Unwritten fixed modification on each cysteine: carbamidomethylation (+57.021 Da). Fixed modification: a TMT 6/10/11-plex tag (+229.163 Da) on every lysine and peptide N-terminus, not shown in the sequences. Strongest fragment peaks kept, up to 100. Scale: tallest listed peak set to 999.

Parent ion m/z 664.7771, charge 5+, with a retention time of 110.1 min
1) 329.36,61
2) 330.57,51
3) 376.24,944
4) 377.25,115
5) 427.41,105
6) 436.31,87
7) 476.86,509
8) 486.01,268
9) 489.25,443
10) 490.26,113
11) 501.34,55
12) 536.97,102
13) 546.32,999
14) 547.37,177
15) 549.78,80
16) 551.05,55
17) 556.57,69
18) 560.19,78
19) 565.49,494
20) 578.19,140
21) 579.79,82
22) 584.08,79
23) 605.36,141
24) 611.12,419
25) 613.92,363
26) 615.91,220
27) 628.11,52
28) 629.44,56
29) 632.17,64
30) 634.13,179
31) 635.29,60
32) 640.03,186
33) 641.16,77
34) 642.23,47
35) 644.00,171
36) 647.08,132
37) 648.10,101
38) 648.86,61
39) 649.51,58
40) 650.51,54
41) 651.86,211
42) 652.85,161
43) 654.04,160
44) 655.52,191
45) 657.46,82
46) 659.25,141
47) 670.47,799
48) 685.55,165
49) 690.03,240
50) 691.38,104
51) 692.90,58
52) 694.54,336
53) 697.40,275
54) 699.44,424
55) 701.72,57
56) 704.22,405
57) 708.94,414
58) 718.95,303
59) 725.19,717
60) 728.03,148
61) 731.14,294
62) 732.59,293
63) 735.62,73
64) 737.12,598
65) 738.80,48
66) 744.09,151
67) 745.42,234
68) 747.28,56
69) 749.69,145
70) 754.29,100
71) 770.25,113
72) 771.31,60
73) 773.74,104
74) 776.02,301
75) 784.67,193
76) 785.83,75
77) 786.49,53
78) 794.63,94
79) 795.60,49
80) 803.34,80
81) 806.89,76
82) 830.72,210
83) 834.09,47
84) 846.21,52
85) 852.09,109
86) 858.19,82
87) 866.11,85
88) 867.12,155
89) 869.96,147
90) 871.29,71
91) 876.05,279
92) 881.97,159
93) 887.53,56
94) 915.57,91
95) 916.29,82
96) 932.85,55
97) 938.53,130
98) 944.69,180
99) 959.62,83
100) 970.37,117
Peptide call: SGDAPITVQQLGTAYVSATTGAVATALGLK
Posterior probability: 0.99
Modified residues: only the fixed ones
Elemental formula: C141[13C]8H249N35[15N]2O47
Monoisotopic mass: 3318.8441 Da
Mass error: +1.5 ppm
Taxon: Mus musculus
Precursor neutral mass: 3318.849 Da
Assigned peaks: y1 376.24 | y1 isotope 377.25 | y2 or b3 489.25 | y3 546.32 | y3 isotope 547.37 | b4 560.19 | y10++ 565.49 | y4 659.25 | b6 770.25 | b6 isotope 771.31 | b7 871.29 | b16++ 916.29 | b17++ 959.62 | b8 970.37

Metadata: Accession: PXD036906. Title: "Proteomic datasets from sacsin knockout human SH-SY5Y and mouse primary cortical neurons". The sample material stems from Mus musculus. Enzyme: trypsin. How were the ions fragmented? By CID. Fragment masses are of low resolution, good to about 0.5 m/z.